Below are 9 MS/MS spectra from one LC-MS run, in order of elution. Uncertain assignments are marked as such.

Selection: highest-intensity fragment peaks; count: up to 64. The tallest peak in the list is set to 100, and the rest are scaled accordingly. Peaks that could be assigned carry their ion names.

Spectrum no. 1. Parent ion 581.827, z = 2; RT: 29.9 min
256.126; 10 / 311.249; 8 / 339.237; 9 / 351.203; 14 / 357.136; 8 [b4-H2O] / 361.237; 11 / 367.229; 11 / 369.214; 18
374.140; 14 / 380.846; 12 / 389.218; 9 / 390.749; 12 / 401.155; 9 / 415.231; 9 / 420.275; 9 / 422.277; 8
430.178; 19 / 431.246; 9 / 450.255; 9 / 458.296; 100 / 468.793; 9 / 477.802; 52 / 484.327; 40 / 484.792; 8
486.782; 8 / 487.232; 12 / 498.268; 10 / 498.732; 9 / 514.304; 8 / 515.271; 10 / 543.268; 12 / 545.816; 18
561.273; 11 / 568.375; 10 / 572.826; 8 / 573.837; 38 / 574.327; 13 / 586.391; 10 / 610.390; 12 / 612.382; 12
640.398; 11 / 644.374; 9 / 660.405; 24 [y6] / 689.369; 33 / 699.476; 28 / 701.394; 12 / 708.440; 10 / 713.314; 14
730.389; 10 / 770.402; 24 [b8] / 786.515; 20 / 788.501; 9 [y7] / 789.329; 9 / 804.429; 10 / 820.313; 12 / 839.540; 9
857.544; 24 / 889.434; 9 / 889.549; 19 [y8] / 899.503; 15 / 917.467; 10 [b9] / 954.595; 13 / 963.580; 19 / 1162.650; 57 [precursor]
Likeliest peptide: DGTTKPLGFVK
How sure: 90%

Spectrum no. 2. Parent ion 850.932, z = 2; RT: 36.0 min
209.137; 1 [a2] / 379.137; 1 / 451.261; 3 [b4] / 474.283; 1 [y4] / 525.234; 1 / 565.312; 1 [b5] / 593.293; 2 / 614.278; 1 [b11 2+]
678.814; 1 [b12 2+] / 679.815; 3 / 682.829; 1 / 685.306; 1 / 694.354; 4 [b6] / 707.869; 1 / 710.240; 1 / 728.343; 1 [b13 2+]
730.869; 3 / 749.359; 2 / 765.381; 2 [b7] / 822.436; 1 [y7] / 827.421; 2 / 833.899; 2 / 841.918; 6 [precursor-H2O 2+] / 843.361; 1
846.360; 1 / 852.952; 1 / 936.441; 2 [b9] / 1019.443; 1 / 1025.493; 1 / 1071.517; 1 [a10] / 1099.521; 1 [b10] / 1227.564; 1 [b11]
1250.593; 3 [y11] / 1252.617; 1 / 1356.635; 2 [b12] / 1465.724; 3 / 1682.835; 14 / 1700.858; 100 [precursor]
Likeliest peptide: HVTLNEANGYQEVVK
How sure: 99%

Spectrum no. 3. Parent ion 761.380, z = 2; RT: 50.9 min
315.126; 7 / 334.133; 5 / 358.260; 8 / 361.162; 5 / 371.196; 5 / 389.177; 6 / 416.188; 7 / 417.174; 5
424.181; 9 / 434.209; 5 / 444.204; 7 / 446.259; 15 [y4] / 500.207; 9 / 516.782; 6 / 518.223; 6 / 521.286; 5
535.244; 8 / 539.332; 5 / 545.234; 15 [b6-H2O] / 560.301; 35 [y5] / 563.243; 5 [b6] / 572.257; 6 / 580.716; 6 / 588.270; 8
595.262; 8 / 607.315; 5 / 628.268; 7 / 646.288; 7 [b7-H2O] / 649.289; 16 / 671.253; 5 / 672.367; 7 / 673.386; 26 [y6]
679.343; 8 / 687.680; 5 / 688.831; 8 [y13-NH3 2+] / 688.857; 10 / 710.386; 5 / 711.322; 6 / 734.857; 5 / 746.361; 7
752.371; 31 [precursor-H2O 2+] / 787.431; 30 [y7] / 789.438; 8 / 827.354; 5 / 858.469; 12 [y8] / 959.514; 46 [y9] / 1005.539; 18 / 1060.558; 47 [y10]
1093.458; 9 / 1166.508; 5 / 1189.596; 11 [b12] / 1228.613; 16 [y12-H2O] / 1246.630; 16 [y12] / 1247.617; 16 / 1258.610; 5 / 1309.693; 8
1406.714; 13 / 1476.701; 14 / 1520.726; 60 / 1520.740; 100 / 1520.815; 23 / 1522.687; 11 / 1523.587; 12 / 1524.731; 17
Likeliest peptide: GAFGETTANLNLEGK
How sure: 99%

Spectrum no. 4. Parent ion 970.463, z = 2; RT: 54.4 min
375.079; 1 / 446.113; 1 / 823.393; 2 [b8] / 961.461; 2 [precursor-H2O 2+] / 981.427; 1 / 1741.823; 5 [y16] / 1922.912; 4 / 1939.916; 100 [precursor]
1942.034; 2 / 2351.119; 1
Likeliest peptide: TPGESHTLIC(cam)TGSGFTFK
How sure: 60%

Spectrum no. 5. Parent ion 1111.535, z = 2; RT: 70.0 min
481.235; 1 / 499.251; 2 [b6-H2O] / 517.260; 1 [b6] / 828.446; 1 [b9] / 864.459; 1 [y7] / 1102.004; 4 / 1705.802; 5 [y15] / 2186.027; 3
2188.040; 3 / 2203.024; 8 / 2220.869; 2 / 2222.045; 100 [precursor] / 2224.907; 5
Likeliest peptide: GGTISTPLTGEDNDQLADYVR
How sure: 60%

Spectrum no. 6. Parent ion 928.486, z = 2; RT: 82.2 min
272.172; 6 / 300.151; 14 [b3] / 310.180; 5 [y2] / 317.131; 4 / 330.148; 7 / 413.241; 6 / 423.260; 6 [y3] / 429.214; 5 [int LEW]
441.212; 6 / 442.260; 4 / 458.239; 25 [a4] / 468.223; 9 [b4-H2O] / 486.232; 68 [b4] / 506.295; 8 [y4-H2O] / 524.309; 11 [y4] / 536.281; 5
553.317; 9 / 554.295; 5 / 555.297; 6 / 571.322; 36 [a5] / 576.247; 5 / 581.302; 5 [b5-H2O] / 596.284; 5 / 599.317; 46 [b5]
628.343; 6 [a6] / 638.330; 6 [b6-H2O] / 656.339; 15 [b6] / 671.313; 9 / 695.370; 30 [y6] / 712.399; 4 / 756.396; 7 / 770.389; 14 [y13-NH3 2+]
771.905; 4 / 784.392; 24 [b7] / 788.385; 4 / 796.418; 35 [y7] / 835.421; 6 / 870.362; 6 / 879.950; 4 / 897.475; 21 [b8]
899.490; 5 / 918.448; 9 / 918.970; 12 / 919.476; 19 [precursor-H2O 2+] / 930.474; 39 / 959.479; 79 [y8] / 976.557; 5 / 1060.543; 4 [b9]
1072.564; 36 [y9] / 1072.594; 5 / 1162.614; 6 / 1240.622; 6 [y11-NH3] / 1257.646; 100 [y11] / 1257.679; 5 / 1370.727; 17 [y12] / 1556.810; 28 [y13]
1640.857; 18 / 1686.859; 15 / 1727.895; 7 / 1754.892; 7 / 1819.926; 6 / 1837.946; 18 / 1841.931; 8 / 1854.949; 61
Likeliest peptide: GLEWIGQIYTGNTIYK
How sure: 99%

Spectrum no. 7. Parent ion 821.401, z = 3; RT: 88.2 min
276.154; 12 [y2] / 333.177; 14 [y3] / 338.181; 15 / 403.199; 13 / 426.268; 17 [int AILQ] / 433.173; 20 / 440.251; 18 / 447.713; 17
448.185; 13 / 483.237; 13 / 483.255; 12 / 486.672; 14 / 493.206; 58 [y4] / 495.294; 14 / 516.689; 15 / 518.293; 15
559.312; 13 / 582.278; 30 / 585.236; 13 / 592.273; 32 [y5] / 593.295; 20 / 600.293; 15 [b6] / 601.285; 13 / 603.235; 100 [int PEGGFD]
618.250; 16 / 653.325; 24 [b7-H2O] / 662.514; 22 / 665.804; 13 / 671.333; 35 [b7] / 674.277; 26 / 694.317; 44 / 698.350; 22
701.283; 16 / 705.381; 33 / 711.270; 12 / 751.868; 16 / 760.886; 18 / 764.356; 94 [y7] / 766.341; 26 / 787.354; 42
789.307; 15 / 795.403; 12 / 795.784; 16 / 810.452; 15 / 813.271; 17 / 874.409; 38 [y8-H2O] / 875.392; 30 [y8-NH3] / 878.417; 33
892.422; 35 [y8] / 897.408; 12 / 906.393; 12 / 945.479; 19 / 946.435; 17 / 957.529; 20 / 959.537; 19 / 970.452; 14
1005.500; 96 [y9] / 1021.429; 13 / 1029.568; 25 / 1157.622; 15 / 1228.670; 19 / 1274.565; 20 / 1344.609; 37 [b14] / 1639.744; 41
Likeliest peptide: ISGNLDAPEGGFDAILQATVC(cam)GEK
How sure: 90%

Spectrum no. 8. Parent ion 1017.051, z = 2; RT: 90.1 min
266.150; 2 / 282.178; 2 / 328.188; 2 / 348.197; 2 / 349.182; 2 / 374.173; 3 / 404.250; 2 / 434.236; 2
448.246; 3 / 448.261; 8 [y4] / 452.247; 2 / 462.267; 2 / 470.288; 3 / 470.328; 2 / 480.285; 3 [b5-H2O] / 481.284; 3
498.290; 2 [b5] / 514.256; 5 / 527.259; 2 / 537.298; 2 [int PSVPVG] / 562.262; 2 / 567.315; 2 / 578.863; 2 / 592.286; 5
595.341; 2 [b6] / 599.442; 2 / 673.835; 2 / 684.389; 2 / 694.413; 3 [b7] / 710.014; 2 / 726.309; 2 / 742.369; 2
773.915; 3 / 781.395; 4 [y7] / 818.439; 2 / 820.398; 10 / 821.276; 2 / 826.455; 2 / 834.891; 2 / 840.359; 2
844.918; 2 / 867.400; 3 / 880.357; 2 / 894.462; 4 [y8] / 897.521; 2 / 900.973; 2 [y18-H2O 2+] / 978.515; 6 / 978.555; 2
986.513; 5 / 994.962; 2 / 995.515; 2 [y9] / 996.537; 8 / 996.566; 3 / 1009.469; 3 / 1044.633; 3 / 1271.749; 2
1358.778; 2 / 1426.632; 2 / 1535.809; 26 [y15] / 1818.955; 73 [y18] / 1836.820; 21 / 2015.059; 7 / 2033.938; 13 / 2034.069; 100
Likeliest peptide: TIPSVPVGSSLTLAFDPGFK
How sure: 90%

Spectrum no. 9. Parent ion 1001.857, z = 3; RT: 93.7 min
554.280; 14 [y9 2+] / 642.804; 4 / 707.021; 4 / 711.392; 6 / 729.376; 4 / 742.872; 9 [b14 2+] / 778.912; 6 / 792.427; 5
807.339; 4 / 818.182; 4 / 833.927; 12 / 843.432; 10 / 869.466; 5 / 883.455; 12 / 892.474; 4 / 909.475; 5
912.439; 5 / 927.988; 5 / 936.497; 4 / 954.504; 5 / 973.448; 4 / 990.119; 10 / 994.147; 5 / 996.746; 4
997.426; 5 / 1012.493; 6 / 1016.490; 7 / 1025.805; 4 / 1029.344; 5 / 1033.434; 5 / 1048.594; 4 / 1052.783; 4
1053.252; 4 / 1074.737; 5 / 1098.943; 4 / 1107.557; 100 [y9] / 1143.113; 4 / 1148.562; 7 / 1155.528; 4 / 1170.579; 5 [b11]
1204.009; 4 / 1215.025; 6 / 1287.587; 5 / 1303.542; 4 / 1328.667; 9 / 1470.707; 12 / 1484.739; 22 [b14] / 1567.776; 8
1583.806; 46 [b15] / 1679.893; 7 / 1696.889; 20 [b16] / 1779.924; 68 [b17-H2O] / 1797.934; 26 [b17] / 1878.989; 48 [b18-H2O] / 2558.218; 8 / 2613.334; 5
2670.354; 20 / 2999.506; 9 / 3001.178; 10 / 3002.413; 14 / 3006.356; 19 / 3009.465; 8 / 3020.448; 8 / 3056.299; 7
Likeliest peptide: GLAQDFAEQPIKDAVITVPVFFNQAER
How sure: 60%

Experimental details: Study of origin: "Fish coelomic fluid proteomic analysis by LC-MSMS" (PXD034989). Protease for the digest: trypsin. Tandem mass spectra were obtained on timsTOF Pro.